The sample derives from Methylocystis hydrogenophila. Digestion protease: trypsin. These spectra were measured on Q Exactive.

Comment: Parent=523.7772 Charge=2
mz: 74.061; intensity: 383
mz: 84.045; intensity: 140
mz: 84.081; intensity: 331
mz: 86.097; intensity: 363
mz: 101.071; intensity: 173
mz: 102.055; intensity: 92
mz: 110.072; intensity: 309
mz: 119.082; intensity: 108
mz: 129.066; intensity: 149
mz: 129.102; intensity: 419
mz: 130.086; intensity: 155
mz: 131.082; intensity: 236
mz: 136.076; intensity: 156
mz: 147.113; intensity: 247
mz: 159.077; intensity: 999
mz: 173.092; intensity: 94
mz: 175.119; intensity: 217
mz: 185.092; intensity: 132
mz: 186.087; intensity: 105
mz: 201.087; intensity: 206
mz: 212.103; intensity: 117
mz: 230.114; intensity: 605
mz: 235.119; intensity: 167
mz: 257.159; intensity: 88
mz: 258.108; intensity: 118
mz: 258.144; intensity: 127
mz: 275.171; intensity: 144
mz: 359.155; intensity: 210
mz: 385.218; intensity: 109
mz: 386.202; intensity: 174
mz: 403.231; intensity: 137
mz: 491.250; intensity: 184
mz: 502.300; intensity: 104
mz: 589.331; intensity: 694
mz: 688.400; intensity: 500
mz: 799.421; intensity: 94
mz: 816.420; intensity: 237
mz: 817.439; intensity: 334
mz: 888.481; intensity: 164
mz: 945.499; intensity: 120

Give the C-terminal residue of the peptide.
Lysine, i.e. K.

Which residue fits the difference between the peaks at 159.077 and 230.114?
A difference of 71.037 is observed; it matches alanine (A), residue mass 71.037.

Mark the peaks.
147.113 = y1, 275.171 = y2, 403.231 = y3, 502.300 = y4, 589.331 = y5, 688.400 = y6, 817.439 = y7, 888.481 = y8, 945.499 = y9, 159.077 = b2, 230.114 = b3, 359.155 = b4, 129.102 = y1-H2O, 130.086 = y1-NH3, 257.159 = y2-H2O, 258.144 = y2-NH3, 385.218 = y3-H2O, 386.202 = y3-NH3, 212.103 = b3-H2O, 74.061 = a1, 131.082 = a2, 129.066 = GA internal, 173.092 = AQ(deam)-CO internal, 201.087 = AQ(deam) internal, 258.108 = GAQ(deam) internal, 84.045 = imm Q-NH3, 84.081 = imm K-NH3, 101.071 = imm Q

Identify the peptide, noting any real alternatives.
1. TGAQ(deam)VSVQQK 99%

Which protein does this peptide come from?
Integration host factor subunit beta (ihfB, A0A3G8M8F6, Methylocystis rosea), residues 66 to 75.

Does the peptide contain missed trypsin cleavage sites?
No missed cleavages.

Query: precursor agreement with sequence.
-0.5 ppm, based on a calculated m/z of 523.7775.

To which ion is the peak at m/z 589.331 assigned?
m/z 589.331 is labelled y5, which refers to the last 5 residues (SVQQK), charge 1+.